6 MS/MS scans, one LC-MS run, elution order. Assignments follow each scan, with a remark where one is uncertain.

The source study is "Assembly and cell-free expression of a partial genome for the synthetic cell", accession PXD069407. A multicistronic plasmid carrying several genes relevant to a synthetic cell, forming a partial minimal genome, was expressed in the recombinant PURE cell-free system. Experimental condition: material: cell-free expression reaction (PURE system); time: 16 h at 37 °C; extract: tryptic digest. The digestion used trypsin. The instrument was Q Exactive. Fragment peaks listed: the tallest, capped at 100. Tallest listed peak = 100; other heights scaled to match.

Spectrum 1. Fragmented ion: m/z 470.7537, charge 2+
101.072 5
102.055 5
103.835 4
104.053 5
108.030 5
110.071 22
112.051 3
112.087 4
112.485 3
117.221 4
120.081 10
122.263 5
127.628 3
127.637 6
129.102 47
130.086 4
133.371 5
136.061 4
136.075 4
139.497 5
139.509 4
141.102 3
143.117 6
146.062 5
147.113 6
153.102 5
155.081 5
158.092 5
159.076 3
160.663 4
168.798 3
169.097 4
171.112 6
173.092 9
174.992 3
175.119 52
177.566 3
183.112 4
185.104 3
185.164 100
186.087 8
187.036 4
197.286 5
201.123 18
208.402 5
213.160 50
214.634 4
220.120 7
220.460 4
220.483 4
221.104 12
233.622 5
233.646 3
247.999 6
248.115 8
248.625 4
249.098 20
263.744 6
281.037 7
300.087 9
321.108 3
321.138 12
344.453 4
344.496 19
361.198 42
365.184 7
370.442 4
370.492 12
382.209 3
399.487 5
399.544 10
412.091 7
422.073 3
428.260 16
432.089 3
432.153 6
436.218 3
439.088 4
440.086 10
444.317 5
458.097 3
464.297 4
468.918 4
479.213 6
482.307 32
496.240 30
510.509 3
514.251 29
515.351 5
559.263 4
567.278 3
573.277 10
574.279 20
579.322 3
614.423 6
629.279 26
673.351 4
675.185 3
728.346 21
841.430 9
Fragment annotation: 175.119 = y1 +R | 514.251 = y3 +W(+15.99)H | 629.279 = y4 +D | 728.346 = y5 +V | 841.430 = y6 +L | 213.160 = b2 +VL | 158.092 = y1-NH3 | 496.240 = y3-H2O | 185.164 = a2 | 110.071 = immonium H | 112.087 = immonium R-NH3
Call: VLVDW(+15.99)HR
Assignment confidence: moderate, 65%
Other possibilities: VLVDWH(+15.99)R (very low, 10%)
Measured neutral mass: 939.493 Da

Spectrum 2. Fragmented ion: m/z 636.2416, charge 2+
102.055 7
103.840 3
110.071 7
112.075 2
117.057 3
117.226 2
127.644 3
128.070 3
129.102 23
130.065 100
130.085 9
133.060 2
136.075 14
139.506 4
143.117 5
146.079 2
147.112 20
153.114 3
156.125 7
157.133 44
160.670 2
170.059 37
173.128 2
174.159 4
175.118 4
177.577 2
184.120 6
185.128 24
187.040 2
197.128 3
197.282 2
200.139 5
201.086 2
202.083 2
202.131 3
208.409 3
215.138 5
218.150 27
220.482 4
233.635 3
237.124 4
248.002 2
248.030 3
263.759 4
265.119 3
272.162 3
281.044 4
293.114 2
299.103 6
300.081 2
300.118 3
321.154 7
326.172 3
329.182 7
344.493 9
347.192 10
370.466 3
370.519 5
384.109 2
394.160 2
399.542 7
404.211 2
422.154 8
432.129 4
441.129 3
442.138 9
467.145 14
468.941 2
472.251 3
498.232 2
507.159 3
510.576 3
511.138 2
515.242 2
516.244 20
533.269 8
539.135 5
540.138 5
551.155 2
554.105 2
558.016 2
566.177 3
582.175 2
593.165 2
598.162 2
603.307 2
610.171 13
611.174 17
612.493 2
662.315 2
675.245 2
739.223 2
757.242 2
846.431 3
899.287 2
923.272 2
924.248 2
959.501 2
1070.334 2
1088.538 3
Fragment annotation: 147.112 = y1 +K | 218.150 = y2 +A | 347.192 = y3 +E | 533.269 = y4 +W | 662.315 = y5 +E | 185.128 = b2 +AL | 539.135 = b5 +E(+52.91)GD | 610.171 = b6 +A | 739.223 = b7 +E | 129.102 = y1-H2O | 130.085 = y1-NH3 | 200.139 = y2-H2O | 329.182 = y3-H2O | 516.244 = y4-NH3 | 1070.334 = y9-NH3 | 157.133 = a2 | 511.138 = a5 | 582.175 = a6 | 102.055 = immonium E
Call: ALEGDAEWEAK plus an iron(III) ion in place of three protons (+52.911 Da), site not determined
Assignment confidence: high, 90%
Source protein: Elongation factor Tu (tufA, P0A6N3) | Measured neutral mass: 1270.469 Da

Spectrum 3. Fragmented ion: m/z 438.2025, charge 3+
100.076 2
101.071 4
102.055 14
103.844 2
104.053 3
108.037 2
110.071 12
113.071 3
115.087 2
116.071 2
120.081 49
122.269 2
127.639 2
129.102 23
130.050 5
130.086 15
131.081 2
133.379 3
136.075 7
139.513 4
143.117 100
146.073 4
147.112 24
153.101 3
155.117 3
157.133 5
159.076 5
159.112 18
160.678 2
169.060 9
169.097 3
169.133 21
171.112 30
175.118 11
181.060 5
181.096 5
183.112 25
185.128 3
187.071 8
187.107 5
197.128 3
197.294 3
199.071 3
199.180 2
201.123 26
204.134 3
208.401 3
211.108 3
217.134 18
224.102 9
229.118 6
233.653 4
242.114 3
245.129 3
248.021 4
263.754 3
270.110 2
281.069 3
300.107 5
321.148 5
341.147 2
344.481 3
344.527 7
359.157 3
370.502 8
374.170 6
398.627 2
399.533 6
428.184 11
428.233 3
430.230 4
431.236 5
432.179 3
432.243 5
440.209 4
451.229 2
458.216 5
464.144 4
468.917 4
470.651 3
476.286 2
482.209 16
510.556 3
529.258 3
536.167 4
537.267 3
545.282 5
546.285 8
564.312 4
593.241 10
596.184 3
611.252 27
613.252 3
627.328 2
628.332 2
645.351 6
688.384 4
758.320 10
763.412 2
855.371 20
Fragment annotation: 147.112 = y1 +K | 482.209 = y3 +C(+119.00)L | 611.252 = y4 +E | 758.320 = y5 +F | 855.371 = y6 +P | 428.184 = y6^2+ | 171.112 = b2 +AV | 458.216 = b5 +EGT | 129.102 = y1-H2O | 130.086 = y1-NH3 | 593.241 = y4-H2O | 153.101 = b2-H2O | 440.209 = b5-H2O | 537.267 = b6-H2O | 143.117 = a2 | 430.230 = a5 | 131.081 = internal GT-CO | 159.076 = internal GT | 169.060 = internal EG-H2O | 187.071 = internal EG | 201.123 = internal VE-CO | 211.108 = internal VE-H2O | 217.134 = internal PF-CO | 229.118 = internal VE | 245.129 = internal PF | 374.170 = internal PFE | 596.184 = internal PFEC(+119.00) | 102.055 = immonium E | 120.081 = immonium F
Call: AVEGTPFEC(+119.00)LK
Assignment confidence: high, 90%
Modified residues: cysteinylation on C9 | Bonds covered: 6 of 10 | Source protein: Large ribosomal subunit protein uL10 (rplJ, P0A7J5) | Measured neutral mass: 1311.586 Da

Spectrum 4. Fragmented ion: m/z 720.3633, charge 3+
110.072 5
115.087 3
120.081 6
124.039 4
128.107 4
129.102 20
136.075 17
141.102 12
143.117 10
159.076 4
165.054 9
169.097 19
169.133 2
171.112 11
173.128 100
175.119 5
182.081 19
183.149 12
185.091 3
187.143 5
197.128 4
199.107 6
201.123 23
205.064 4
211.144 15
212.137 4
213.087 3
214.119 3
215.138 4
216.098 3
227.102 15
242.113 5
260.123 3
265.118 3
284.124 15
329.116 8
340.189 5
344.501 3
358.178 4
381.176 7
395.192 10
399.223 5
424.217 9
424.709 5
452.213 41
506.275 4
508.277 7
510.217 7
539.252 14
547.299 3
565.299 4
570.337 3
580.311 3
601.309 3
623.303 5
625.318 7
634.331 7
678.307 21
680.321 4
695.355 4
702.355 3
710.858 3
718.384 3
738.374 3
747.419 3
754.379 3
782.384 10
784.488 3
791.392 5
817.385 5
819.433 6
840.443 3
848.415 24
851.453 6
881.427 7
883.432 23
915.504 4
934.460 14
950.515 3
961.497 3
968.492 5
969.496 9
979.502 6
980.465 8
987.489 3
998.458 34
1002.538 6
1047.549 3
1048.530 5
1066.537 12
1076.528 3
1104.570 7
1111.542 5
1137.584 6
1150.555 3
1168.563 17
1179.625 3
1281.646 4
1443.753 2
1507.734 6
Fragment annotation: 182.081 = y1 +Y | 329.116 = y2 +M(+15.99) | 539.252 = y4 +PI | 695.355 = y5 +R | 782.384 = y6 +S | 883.432 = y7 +T | 998.458 = y8 +D | 1111.542 = y9 +L | 1168.563 = y10 +G | 1281.646 = y11 +L | 1507.734 = y13 +PE | 754.379 = y13^2+ | 201.123 = b2 +SI | 1048.530 = b11 | 265.118 = y2-CH4SO | 718.384 = y6-CH4SO | 819.433 = y7-CH4SO | 934.460 = y8-CH4SO | 1047.549 = y9-CH4SO | 1104.570 = y10-CH4SO | 1150.555 = y10-H2O | 1443.753 = y13-CH4SO | 173.128 = a2 | 284.124 = internal PAD | 358.178 = internal PIM(+15.99) | 381.176 = internal PADP | 395.192 = internal PAPE | 399.223 = internal LGLD | 452.213 = internal PADPA | 508.277 = internal PAPEL | 565.299 = internal PAPELG | 625.318 = internal PELGLD | 136.075 = immonium Y
Call: SIPADPAPELGLDTSRPIM(+15.99)Y
Assignment confidence: very high, 98%
Modified residues: oxidation on M19 | Bonds covered: 12 of 19 | Source protein: Glycerol-3-phosphate acyltransferase (plsB, P58130) | Measured neutral mass: 2158.068 Da

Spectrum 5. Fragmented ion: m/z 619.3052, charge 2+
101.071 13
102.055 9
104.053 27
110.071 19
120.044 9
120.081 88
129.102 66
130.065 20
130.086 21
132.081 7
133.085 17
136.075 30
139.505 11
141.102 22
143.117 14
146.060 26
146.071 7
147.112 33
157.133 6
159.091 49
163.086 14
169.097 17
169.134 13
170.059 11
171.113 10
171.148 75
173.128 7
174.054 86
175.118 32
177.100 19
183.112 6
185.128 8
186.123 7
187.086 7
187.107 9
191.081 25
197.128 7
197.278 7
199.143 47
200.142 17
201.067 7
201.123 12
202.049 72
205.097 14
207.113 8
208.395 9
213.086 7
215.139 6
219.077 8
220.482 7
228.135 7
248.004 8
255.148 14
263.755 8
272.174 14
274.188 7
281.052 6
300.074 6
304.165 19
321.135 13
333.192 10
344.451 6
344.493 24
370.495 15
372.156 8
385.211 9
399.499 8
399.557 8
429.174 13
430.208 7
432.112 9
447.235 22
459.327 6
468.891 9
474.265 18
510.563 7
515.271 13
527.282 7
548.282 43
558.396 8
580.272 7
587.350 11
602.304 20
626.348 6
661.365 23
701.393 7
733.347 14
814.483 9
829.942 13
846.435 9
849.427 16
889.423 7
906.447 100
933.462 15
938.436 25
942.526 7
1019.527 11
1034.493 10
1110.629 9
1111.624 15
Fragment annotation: 147.112 = y1 +K | 333.192 = y2 +W | 447.235 = y3 +N | 548.282 = y4 +T | 661.365 = y5 +L | 849.427 = y7 +GM | 906.447 = y8 +G | 1019.527 = y9 +L | 129.102 = y1-H2O | 130.086 = y1-NH3 | 430.208 = y3-NH3 | 889.423 = y8-NH3 | 191.081 = a1 | 304.165 = a2 | 228.135 = internal LGG | 104.053 = immonium M | 159.091 = immonium W
Call: W(+31.99)LGGMLTNWK
Assignment confidence: high, 90%
Modified residues: dioxidation on W1 | Bonds covered: 8 of 9 | Source protein: Small ribosomal subunit protein uS2 (rpsB, P0A7V2) | Measured neutral mass: 1236.596 Da

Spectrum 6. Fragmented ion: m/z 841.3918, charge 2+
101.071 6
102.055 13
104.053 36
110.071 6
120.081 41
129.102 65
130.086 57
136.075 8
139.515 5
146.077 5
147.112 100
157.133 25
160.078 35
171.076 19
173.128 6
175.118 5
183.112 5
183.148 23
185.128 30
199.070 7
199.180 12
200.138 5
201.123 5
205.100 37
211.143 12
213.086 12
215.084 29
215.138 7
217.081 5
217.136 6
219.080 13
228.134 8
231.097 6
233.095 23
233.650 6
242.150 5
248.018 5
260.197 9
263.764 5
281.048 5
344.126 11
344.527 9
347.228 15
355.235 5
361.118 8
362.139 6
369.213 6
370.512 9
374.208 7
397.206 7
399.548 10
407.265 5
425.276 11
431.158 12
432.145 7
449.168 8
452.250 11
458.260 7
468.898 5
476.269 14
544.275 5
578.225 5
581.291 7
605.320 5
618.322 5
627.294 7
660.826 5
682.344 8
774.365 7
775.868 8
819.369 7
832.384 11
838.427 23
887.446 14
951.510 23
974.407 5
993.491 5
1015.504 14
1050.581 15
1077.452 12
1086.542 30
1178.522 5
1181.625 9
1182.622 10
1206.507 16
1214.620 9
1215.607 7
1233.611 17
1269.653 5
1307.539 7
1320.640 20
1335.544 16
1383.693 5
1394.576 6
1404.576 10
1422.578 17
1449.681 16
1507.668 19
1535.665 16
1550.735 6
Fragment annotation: 147.112 = y1 +K | 260.197 = y2 +L | 347.228 = y3 +S | 476.269 = y4 +E | 627.294 = y5 +E(+21.98) | 774.365 = y6 +F | 887.446 = y7 +L | 1015.504 = y8 +Q | 1086.542 = y9 +A | 1233.611 = y10 +F | 1320.640 = y11 +S | 660.826 = y11^2+ | 1449.681 = y12 +E | 1550.735 = y13 +T | 775.868 = y13^2+ | 233.095 = b2 +MT | 362.139 = b3 +E | 449.168 = b4 +S | 1206.507 = b10 | 1335.544 = b11 +E | 1422.578 = b12 +S | 1535.665 = b13 +L | 129.102 = y1-H2O | 130.086 = y1-NH3 | 458.260 = y4-H2O | 1215.607 = y10-H2O | 215.084 = b2-H2O | 344.126 = b3-H2O | 431.158 = b4-H2O | 578.225 = b5-H2O | 1404.576 = b12-H2O | 205.100 = a2 | 1507.668 = a13 | 832.384 = p-H2O^2+ | 173.128 = internal SL-CO | 183.112 = internal SL-H2O | 199.070 = internal ES-H2O | 201.123 = internal SL | 213.086 = internal TE-H2O | 217.081 = internal ES | 231.097 = internal TE | 242.150 = internal QL | 101.071 = immonium Q | 102.055 = immonium E | 104.053 = immonium M | 120.081 = immonium F
Call: MTESFAQLFEESLK + a sodium ion in place of a proton (+21.982 Da) (site open)
Assignment confidence: high, 90%
Source protein: Small ribosomal subunit protein bS1 (rpsA, P0AG69) | Measured neutral mass: 1680.769 Da